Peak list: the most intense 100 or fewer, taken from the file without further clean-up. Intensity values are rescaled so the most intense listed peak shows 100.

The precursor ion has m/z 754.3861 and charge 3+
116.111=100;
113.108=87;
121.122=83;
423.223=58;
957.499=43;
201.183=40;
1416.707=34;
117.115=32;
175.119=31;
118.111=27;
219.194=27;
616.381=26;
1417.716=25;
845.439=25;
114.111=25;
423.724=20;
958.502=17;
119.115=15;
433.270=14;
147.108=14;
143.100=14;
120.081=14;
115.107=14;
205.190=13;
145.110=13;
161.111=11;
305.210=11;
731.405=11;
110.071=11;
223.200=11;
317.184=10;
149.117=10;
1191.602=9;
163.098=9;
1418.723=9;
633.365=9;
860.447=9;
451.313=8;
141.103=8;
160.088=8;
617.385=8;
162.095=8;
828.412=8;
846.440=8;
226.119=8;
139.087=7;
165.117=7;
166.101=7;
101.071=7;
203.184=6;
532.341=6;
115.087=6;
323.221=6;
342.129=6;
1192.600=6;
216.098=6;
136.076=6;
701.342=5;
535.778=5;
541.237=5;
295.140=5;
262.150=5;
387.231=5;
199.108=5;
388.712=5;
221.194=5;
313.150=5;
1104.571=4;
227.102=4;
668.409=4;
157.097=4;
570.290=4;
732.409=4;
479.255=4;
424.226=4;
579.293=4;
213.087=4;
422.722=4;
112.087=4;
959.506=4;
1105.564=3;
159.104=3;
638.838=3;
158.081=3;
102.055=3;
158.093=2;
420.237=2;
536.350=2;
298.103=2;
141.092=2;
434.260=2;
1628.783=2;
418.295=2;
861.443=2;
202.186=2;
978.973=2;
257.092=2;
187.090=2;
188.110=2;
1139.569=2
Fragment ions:
| m/z | ion |
|---|---|
| 175.119 | y1 |
| 616.381 | y5 |
| 731.405 | y6 |
| 860.447 | y7 |
| 957.499 | y8 |
| 479.255 | y8++ |
| 1104.571 | y9 |
| 1191.602 | y10 |
| 1416.707 | y12 |
| 1628.783 | y14 |
| 633.365 | b3 |
| 317.184 | b3++ |
| 845.439 | b5 |
| 423.223 | b5++ |
| 535.778 | b7++ |
| 579.293 | b8++ |
| 158.093 | y1-NH3 |
| 828.412 | b5-NH3 |
| 1139.569 | b8-H2O |
| 570.290 | b8-H2O++ |
| 978.973 | b15-NH3++ |
| 199.108 | int. PE-CO |
| 213.087 | int. DP |
| 216.098 | int. QS |
| 226.119 | int. PQ |
| 227.102 | int. PE |
| 295.140 | int. PQS-H2O |
| 313.150 | int. PQS |
| 342.129 | int. PED |
| 101.071 | Imm-Q |
| 102.055 | Imm-E |
| 112.087 | Imm-R-NH3 |
| 305.210 | cleaved tag |
| 113.108 | tag reporter |
| 114.111 | tag reporter |
| 115.107 | tag reporter |
| 116.111 | tag reporter |
| 117.115 | tag reporter |
| 118.111 | tag reporter |
| 119.115 | tag reporter |
| 121.122 | tag reporter |
| 423.724 | b5++ isotope |
| 424.226 | b5++ 2nd isotope |
| 617.385 | y5 isotope |
| 732.409 | y6 isotope |
| 846.440 | b5 isotope |
| 861.443 | y7 isotope |
| 958.502 | y8 isotope |
| 959.506 | y8 2nd isotope |
| 1192.600 | y10 isotope |
| 1417.716 | y12 isotope |
| 1418.723 | y12 2nd isotope |
Top candidate: [iTRAQ8plex]-GRDPDPQSFPEDSQLLR
Conf.: 99%
Other possibilities: -
Modified residues: an iTRAQ 8-plex tag on the N-terminus
Molecular formula: C90[13C]7H153N28[15N]O33
Calculated monoisotopic mass: 2260.1391 Da
Precursor mass error: -1.2 ppm
From protein: SUMO-activating enzyme subunit 1 (A0A3Q1GMN0)
Position in protein: 256-272
Species: Acanthochromis polyacanthus
Stretches of unproven order: G1-D3, P4-D5, P6-Q7, S13-L16

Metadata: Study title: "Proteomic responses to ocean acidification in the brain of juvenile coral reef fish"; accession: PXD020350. The sample material stems from Acanthochromis polyacanthus. The digest was prepared with trypsin. Acquisition instrument: Q Exactive HF.